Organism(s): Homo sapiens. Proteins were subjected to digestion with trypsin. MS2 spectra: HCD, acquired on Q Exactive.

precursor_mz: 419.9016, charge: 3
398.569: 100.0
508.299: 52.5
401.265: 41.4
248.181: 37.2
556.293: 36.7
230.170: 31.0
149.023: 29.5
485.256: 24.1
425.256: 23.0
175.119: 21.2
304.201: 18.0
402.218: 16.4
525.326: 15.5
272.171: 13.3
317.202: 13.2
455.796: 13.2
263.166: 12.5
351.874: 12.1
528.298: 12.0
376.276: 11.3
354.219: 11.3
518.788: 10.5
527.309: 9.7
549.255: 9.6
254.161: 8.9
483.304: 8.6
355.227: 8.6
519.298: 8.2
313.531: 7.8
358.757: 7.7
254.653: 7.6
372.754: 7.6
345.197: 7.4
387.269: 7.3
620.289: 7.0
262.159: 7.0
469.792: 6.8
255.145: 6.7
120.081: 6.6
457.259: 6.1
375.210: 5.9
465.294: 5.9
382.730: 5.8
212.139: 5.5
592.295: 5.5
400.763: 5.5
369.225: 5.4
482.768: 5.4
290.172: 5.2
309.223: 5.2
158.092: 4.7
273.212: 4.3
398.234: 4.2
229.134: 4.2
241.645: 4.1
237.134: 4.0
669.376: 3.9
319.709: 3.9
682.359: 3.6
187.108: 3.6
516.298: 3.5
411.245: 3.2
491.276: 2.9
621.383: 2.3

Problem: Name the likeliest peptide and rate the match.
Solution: [+229.1629]-DGM[+15.9949]ALPRPR
Confidence: very strong, 99%

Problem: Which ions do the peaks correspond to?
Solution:
mz,ion
158.09,y1-NH3
175.12,y1
230.17,whole tag
254.16,y2-H2O
254.65,y4-NH3^2
255.15,y2-NH3
263.17,y4^2
272.17,y2
317.20,a1
319.71,y5^2
345.20,b1
355.23,y6^2
398.57,parent-CH4SO^3
402.22,b2
411.25,y3-NH3
425.26,y8-CH4SO^2
457.26,y8^2
485.26,b7-NH3^2
508.30,y4-NH3
525.33,y4
549.26,b3
556.29,b4-CH4SO
592.30,a4
620.29,b4
621.38,y5-NH3
669.38,b5-CH4SO

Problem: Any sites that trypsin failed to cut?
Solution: No missed sites.

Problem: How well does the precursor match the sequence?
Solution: The error is -2.6 ppm, given a calculated m/z of 419.9027.

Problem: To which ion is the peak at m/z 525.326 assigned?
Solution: You are looking at y4 at m/z 525.326, which corresponds to the last 4 residues (PRPR), charge 1+.

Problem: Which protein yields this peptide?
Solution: Major vault protein (MVP, Q14764), residues 615 to 623.